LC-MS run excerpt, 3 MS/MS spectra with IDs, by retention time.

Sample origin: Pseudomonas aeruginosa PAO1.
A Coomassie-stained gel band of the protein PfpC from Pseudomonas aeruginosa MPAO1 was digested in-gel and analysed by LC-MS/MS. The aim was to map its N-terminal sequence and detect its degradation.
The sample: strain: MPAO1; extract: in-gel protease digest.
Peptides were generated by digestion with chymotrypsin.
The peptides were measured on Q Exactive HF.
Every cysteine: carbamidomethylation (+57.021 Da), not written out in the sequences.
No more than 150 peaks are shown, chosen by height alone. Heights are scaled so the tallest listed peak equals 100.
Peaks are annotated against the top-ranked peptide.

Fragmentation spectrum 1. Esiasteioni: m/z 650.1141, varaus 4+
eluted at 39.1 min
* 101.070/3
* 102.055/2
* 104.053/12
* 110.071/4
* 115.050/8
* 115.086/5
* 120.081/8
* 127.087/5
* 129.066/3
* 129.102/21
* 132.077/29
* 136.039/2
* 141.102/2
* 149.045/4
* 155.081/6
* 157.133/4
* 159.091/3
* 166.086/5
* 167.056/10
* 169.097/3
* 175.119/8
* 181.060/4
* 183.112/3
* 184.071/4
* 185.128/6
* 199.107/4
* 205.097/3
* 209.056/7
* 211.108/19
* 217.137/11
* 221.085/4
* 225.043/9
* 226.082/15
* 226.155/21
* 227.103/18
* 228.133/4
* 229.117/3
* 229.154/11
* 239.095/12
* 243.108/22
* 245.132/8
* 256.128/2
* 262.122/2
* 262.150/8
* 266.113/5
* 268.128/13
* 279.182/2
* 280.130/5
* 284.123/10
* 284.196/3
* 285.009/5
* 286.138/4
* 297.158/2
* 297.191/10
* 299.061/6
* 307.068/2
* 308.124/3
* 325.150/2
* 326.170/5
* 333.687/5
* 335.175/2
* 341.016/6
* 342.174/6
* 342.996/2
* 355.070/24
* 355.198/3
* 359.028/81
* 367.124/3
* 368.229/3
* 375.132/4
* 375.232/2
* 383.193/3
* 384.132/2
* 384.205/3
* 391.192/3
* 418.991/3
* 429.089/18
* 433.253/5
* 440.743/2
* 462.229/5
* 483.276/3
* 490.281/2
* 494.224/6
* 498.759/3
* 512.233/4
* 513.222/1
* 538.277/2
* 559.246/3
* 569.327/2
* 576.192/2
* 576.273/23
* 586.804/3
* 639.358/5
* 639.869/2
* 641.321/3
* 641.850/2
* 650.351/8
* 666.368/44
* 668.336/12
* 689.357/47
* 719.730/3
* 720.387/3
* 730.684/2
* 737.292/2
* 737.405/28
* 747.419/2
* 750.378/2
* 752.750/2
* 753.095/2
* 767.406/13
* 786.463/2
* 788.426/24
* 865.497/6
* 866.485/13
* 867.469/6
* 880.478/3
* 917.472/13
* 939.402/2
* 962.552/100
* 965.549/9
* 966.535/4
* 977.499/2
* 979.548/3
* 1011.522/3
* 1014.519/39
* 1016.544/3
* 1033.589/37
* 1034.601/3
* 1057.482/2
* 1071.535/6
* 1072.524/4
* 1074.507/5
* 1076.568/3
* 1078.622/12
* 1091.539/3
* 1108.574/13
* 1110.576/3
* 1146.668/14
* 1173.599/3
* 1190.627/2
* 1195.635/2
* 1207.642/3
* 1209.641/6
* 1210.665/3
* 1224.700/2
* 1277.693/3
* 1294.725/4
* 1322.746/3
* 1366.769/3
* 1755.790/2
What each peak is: Imm-Q 101.070, Imm-M 104.053, Imm-H 110.071, y1 175.119, b2-NH3 226.082, b2 243.108, int APK 297.191, b3-NH3 325.150, y6++ 333.687, b3 342.174, int APKA 368.229, y3 375.232, y8++ 433.253, y12++ 639.358, y6 666.368, int PRADLD 668.336, y20+++ 719.730, y7 737.405, b7-H2O 747.419, y21+++ 752.750, y8 865.497, precursor+++ 866.485, y9 962.552, b18++ 966.535, y10 1033.589, y10 isotope 1034.601, b10-NH3 1091.539, b10 1108.574, y11 1146.668, b11-NH3 1190.627, b11 1207.642
Top candidate: NQVVPRADLDVIMIAPKAPGHTVR (confidence 99%)
Modified residues: none
Precursor neutral mass: 2596.427 Da
Specificity: one end was not made by the enzyme

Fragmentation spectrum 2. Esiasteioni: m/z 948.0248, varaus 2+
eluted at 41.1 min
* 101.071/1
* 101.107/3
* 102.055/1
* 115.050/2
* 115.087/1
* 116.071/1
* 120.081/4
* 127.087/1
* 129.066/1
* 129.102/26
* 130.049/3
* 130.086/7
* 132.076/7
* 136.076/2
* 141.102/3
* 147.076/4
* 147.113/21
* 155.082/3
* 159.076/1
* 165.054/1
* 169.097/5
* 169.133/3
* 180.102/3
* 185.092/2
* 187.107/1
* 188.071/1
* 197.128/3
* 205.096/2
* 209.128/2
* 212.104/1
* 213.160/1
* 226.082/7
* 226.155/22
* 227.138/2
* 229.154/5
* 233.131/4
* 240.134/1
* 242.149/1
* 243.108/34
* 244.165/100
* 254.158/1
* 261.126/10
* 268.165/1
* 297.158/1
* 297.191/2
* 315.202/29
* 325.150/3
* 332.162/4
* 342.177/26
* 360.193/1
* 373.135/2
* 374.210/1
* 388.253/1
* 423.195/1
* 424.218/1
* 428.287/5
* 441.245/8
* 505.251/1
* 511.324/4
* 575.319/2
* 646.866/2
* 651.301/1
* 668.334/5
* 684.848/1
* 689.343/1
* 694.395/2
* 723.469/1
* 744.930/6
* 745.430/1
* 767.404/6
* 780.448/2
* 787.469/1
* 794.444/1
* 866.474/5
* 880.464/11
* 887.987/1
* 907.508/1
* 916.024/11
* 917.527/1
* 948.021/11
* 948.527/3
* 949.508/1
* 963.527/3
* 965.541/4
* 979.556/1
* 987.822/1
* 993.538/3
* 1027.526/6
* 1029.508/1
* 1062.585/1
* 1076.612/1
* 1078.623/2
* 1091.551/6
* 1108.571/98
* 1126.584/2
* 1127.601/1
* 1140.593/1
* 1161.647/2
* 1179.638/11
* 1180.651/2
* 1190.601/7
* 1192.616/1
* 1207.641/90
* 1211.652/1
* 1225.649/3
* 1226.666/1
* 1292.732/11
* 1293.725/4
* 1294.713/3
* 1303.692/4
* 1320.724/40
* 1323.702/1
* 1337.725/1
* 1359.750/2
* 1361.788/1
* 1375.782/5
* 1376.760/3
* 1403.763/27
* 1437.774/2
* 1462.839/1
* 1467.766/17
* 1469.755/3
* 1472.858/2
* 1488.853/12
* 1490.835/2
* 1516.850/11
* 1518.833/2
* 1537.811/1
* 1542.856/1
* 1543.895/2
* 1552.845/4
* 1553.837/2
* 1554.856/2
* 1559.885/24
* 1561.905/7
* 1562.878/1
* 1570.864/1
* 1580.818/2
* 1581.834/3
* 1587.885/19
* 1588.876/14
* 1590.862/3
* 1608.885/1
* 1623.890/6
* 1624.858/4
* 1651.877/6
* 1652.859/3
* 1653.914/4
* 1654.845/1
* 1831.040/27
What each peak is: Imm-Q 101.071, Imm-K 101.107, y1-H2O 129.102, y1-NH3 130.086, int AP-CO 141.102, y1 147.113, int AP 169.097, int VP-CO 169.133, int VP 197.128, int VI 213.160, b2-NH3 226.082, y2-H2O 226.155, y2-NH3 227.138, int IM[Oxidation]-CO 233.131, b2 243.108, y2 244.165, int IM[Oxidation] 261.126, y3-H2O 297.191, y3 315.202, b3-NH3 325.150, int M[Oxidation]IA 332.162, b3 342.177, int VIM[Oxidation] 360.193, int IM[Oxidation]I 374.210, b4-NH3 424.218, y4 428.287, b4 441.245, y5-CH4SO 511.324, y5 575.319, int PRADLD 668.334, b6 694.395, y7 787.469, b8 880.464, precursor-CH4SO++ 916.024, precursor++ 948.021, precursor++ isotope 948.527, b9 993.538, b10-NH3 1091.551, b10 1108.571, a11 1179.638, a11 isotope 1180.651, b11 1207.641, a12 1292.732, a12 isotope 1293.725, b12-NH3 1303.692, b12 1320.724, b13-CH4SO 1403.763, y13-NH3 1437.774, b13 1467.766, b14-CH4SO 1516.850, b15-CH4SO 1587.885, b15-CH4SO isotope 1588.876, a15 1623.890, b15 1651.877
Top candidate: NQVVPRADLDVIM[Oxidation]IAPK (confidence 99%)
Modified residues: oxidation on M13
Precursor neutral mass: 1894.035 Da
Specificity: one end was not made by the enzyme

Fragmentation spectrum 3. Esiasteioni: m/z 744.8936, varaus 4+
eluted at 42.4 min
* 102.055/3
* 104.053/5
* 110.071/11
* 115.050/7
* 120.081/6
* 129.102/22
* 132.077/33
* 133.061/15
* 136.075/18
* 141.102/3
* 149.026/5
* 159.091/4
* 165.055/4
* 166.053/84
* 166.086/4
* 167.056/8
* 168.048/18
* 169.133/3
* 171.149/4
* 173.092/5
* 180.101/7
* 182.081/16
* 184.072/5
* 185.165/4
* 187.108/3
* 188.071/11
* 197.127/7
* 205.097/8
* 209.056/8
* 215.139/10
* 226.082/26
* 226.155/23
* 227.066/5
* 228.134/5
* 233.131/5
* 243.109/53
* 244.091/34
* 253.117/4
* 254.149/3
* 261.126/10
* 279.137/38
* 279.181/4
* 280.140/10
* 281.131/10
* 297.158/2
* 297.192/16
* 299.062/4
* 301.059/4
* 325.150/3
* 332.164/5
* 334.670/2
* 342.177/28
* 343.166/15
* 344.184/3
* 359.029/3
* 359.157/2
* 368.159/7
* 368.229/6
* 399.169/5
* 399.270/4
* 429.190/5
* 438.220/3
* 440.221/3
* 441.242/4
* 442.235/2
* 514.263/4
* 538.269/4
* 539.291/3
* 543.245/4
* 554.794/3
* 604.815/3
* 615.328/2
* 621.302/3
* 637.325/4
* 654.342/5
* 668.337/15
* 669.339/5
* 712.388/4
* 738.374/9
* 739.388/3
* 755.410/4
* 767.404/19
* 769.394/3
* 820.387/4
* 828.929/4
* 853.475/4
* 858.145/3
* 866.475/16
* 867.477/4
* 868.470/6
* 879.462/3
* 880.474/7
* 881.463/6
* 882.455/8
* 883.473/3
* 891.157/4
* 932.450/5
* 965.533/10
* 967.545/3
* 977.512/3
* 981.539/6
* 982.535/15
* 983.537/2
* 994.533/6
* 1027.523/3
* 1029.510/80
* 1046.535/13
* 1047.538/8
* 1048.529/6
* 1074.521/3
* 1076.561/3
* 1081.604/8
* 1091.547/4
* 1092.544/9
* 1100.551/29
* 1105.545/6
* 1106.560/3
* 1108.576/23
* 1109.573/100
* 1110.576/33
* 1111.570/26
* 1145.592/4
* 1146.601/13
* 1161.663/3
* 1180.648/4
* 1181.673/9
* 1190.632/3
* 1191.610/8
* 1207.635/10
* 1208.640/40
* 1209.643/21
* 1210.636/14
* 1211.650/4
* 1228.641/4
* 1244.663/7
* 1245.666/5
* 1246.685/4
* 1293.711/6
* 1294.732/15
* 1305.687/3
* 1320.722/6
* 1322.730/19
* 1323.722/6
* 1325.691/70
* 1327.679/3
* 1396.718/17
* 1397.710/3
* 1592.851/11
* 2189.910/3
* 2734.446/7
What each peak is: Imm-E 102.055, Imm-M 104.053, Imm-H 110.071, Imm-F 120.081, y1 166.086, b2-NH3 226.082, b2 243.109, y4-NH3++ 261.126, int APK 297.192, b3-NH3 325.150, int M[Oxidation]IA 332.164, b3 342.177, int APKA 368.229, y7++ 438.220, int PRAD 440.221, b4 441.242, y4 538.269, b10++ 554.794, y5 637.325, y12-H2O++ 654.342, int PRADLD 668.337, int PRADLD isotope 669.339, y6 738.374, y14++ 755.410, y15++ 828.929, b8 880.474, y8 932.450, b18-H2O++ 965.533, y9 1029.510, b10-NH3 1091.547, y10 1100.551, b10 1108.576, b11-NH3 1190.632, b11 1207.635, y11 1228.641, b12 1320.722, y12 1325.691, y13 1396.718, y13 isotope 1397.710, y15-CH4SO 1592.851, y25 2734.446
Top candidate: NQVVPRADLDVIM[Oxidation]IAPKAPGHTVRSEF (confidence 90%)
Modified residues: oxidation on M13
Precursor neutral mass: 2975.545 Da